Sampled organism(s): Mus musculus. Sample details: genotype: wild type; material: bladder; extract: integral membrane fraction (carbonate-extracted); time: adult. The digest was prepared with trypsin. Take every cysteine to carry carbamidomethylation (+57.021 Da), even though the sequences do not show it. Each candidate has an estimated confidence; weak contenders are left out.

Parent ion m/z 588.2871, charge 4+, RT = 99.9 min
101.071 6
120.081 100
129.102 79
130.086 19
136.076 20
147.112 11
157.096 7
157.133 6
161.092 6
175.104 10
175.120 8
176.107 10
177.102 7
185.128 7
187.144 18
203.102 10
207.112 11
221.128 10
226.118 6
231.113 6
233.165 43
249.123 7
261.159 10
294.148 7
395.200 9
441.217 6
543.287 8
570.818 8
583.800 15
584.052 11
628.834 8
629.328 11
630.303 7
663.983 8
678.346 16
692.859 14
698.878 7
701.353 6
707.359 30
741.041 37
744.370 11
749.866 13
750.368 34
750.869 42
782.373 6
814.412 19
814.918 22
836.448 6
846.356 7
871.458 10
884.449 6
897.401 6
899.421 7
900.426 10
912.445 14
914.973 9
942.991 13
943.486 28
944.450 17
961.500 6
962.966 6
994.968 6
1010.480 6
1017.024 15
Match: IFTTGDVNKDGKLDFEEFM(+15.99)K (prob. 90%)
Modified residues: oxidation on M19
Chemical formula: C105H160N24O35S
Precursor error: -0.2 ppm
Explained intensity: 37%
Cleavages seen: 7 of 19
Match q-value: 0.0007
Protein match: Mitochondrial adenyl nucleotide antiporter SLC25A24 (Slc25a24, Q8BMD8)
Position in protein: 63-82
Taxon: Mus musculus
Observed mass: 2349.119 Da
Fragment ions:
mz,ion
120.081,imm. F
129.102,y1-H2O
130.086,y1-NH3
147.112,y1
233.165,a2
261.159,b2
294.148,y2
441.217,y3
630.303,y10++
744.370,b14-NH3++
782.373,y6-CH4SO
897.401,y7-CH4SO
912.445,y16-CH4SO++
944.450,y16++
962.966,y17-CH4SO++
994.968,y17++
1010.480,y8-CH4SO